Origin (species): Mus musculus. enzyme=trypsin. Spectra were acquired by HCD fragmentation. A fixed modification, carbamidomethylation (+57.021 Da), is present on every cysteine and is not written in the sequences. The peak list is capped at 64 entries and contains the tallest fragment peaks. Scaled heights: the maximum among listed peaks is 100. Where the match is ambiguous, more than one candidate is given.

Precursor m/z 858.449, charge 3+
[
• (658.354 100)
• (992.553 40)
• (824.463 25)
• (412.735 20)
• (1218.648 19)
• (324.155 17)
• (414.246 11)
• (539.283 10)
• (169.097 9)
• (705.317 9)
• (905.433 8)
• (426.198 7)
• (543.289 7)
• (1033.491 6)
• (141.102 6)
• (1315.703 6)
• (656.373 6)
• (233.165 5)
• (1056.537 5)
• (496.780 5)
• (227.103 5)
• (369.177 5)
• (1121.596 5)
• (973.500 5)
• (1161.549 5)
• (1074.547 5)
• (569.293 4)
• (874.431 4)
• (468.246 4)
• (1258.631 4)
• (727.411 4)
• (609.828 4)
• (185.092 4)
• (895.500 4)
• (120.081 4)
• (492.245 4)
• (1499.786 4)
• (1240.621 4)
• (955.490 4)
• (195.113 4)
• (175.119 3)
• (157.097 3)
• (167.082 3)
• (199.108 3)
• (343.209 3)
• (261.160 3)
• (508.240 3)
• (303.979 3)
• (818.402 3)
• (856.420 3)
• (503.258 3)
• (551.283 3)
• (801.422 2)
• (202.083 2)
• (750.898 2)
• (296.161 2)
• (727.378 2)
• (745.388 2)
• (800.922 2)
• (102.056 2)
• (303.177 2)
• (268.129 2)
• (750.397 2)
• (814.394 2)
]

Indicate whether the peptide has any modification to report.
Modifications to report: none.

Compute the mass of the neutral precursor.
Taking the proton mass 1.00728 off the m/z and then multiplying by 3 gives 2572.325 Da.

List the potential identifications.
LFGTSPAAEVTPSPPEPAPALEAPAR
Confidence in the match: 0.99

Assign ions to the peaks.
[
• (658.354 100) y13(2+)
• (992.553 40) y10
• (824.463 25) y8
• (412.735 20) y8(2+)
• (1218.648 19) y12
• (324.155 17) int. PPE
• (414.246 11) y4
• (539.283 10) n/a
• (169.097 9) int. PA
• (705.317 9) n/a
• (905.433 8) n/a
• (426.198 7) n/a
• (543.289 7) y5
• (1033.491 6) n/a
• (141.102 6) int. PA-28
• (1315.703 6) y13
• (656.373 6) y6
• (233.165 5) a2
• (1056.537 5) b11-18
• (496.780 5) y10(2+)
• (227.103 5) int. PE
• (369.177 5) int. PAAE
• (1121.596 5) y11
• (973.500 5) b10
• (1161.549 5) n/a
• (1074.547 5) b11
• (569.293 4) int. PAAEVT
• (874.431 4) b9
• (468.246 4) int. PAAEV
• (1258.631 4) b13
• (727.411 4) y7
• (609.828 4) y12(2+)
• (185.092 4) int. SP
• (895.500 4) y9
• (120.081 4) imm. F
• (492.245 4) int. PPEPA
• (1499.786 4) y15
• (1240.621 4) b13-18
• (955.490 4) b10-18
• (195.113 4) int. PP
• (175.119 3) y1
• (157.097 3) int. SP-28
• (167.082 3) int. SP-18
• (199.108 3) int. TP
• (343.209 3) y3
• (261.160 3) b2
• (508.240 3) int. PSPPE
• (303.979 3) n/a
• (818.402 3) n/a
• (856.420 3) b9-18
• (503.258 3) n/a
• (551.283 3) n/a
• (801.422 2) y16(2+) iso1
• (202.083 2) n/a
• (750.898 2) y15(2+) iso1
• (296.161 2) n/a
• (727.378 2) b8-18
• (745.388 2) b8
• (800.922 2) y16(2+)
• (102.056 2) imm. E
• (303.177 2) n/a
• (268.129 2) n/a
• (750.397 2) y15(2+)
• (814.394 2) n/a
]

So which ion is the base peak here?
At m/z 658.354: y13(2+), corresponding to the last 13 residues (PPEPAPALEAPAR), charge 2+.

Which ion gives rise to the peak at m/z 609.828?
The peak at m/z 609.828 is y12(2+): the last 12 residues (PEPAPALEAPAR), charge 2+.